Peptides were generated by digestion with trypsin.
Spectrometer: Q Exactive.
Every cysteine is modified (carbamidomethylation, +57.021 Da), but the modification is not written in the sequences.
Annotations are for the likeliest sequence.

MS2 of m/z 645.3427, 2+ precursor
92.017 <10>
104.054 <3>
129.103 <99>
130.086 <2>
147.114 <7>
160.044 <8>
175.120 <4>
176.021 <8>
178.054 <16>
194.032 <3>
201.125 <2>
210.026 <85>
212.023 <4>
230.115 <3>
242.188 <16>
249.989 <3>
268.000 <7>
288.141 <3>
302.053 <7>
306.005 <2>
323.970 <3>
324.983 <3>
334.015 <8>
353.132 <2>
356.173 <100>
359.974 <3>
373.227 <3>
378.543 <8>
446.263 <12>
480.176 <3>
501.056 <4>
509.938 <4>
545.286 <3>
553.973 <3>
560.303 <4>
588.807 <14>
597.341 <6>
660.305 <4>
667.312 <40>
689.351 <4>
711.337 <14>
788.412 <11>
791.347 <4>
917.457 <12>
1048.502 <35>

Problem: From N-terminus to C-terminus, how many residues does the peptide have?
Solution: The peptide is 11 residues long.

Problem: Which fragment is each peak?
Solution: 147.114 = y1 +K; 446.263 = y4 +PTT; 560.303 = y5 +N; 689.351 = y6 +E; 788.412 = y7 +V; 917.457 = y8 +E; 1048.502 = y9 +M; 588.807 = y10²⁺ +K; 242.188 = b2 +LK; 373.227 = b3 +M; 129.103 = y1-H2O; 130.086 = y1-NH3; 104.054 = imm. M

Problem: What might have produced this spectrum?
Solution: LKMEVENPTTK
Assignment confidence: very high, 99%